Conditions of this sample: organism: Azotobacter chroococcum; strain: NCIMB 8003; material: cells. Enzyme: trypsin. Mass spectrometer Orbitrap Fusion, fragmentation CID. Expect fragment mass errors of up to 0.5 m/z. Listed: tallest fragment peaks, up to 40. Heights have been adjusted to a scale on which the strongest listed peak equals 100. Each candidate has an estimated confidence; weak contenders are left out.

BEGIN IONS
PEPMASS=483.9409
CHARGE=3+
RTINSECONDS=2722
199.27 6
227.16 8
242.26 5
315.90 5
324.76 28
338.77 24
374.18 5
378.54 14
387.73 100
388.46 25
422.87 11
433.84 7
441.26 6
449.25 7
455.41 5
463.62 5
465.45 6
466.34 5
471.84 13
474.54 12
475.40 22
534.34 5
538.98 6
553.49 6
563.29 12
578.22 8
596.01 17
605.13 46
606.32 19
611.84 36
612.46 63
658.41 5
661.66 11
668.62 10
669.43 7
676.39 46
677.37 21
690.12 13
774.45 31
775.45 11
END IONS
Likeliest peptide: AGLPHTVPAMTLNK [near certain, 99%]
Formula: C64H108N18O18S; Theoretical neutral mass: 1448.7810 Da; Precursor mass error: +13.7 ppm; Backbone bonds with an ion: 8 of 13; Observed mass: 1448.801 Da; Order not fixed by the main ion series: P4-V7, L12-K14
Peaks accounted for:
242.26  b3
338.77  b7++
374.18  y3
422.87  b9++
475.40  y4
538.98  b11++
605.13  y11++
606.32  y5
658.41  b7-H2O
661.66  y12++
676.39  b7
677.37  y6
690.12  y13++
774.45  y7
775.45  y7 13C